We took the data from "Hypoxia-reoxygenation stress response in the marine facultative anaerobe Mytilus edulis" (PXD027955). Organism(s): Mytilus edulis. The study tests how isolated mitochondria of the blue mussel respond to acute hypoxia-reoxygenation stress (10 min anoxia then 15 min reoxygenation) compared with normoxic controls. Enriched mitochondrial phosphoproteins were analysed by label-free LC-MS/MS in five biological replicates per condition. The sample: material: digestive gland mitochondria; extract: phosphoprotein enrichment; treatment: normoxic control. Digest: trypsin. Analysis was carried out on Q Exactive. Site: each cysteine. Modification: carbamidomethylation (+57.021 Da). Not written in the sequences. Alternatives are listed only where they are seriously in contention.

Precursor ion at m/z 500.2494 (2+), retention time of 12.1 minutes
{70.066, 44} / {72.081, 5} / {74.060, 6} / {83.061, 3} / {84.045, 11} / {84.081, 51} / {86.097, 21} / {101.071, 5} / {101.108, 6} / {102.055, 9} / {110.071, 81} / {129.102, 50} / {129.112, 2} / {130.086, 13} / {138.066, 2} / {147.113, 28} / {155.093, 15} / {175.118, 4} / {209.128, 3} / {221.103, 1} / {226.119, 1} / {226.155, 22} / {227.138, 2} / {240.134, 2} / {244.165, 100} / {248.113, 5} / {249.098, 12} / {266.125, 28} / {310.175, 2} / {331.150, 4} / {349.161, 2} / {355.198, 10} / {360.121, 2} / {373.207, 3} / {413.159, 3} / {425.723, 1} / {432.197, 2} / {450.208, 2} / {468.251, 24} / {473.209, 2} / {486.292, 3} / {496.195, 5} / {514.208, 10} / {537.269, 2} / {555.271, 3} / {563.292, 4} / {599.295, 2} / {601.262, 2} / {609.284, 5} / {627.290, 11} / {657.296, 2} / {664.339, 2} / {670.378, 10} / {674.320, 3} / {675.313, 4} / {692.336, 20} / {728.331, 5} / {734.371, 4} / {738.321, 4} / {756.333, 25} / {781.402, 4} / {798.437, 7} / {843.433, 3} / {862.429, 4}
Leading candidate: HQM[+15.9949]TLEPK (0.99)
Modifications: oxidation on M3; Elemental formula: C42H70N12O14S; Calculated mass: 998.4855 Da; Intensity explained: 89%; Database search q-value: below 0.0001; Neutral mass: 998.484 Da; Order taken from the database: none
Identified fragments: 244.165: y2+, 110.071: immonium H, 84.081: immonium K-NH3, 129.102: y1-H2O+, 70.066: immonium P, 147.113: y1+, 266.125: b2+, 756.333: b6+, 468.251: precursor-CH4SO++, 226.155: y2-H2O+, 86.097: immonium L/I, 692.336: b6-CH4SO+, 130.086: y1-NH3+, 249.098: b2-NH3+, 84.045: immonium E-H2O, 627.290: b5+, 355.198: y3-H2O+, 670.378: y6-CH4SO+, 514.208: b4+, 102.055: immonium E, 798.437: y7-CH4SO+, 101.108: immonium K, 74.060: immonium T, 496.195: b4-H2O+, 609.284: b5-H2O+, 248.113: b2-H2O+, 101.071: immonium Q, 862.429: y7+, 563.292: b5-CH4SO+, 734.371: y6+, 738.321: b6-H2O+, 413.159: b3+, 486.292: y4+, 373.207: y3+, 599.295: a5+, 227.138: y2-NH3+, 349.161: b3-CH4SO+, 450.208: b4-CH4SO+